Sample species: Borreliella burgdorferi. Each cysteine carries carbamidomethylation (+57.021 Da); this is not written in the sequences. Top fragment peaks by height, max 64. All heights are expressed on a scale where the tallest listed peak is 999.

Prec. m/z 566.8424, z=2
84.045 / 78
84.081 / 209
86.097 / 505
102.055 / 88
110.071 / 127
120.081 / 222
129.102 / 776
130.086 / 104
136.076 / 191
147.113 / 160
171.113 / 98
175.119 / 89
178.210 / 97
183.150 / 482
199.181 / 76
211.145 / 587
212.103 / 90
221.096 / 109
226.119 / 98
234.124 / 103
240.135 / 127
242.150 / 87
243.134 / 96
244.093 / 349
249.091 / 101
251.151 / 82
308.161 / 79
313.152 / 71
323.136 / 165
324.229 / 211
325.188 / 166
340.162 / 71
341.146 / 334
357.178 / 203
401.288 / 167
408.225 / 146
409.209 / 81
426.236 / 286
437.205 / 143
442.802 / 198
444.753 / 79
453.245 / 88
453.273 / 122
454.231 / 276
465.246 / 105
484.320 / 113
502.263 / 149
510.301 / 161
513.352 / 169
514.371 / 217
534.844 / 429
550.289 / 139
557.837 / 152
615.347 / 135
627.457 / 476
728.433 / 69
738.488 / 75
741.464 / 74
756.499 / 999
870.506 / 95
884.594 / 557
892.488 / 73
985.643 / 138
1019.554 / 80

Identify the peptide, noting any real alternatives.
{"M[Oxidation]TKELIRLI": 0.99}

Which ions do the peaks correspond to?
- y6, 756.50
- y7, 884.59
- imm(L/I), 86.10
- y5, 627.46
- prec-CH4SO 2+, 534.84
- y4, 514.37
- imm(K-NH3), 84.08
- y7 2+, 442.80
- y3, 401.29
- prec-H2O 2+, 557.84
- y8, 985.64
- y8-H2O 2+, 484.32
- a2, 221.10
- b2, 249.09
- imm(E), 102.06
- b7 2+, 444.75
- imm(E-H2O), 84.05
- y6-H2O, 738.49

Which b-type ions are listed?
b2 and b7.

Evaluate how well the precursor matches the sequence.
Error in ppm: +1.5 (calculated m/z 566.8416).

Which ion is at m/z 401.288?
The ion y3 gives the peak at m/z 401.288; it corresponds to the last 3 residues (RLI), charge 1+.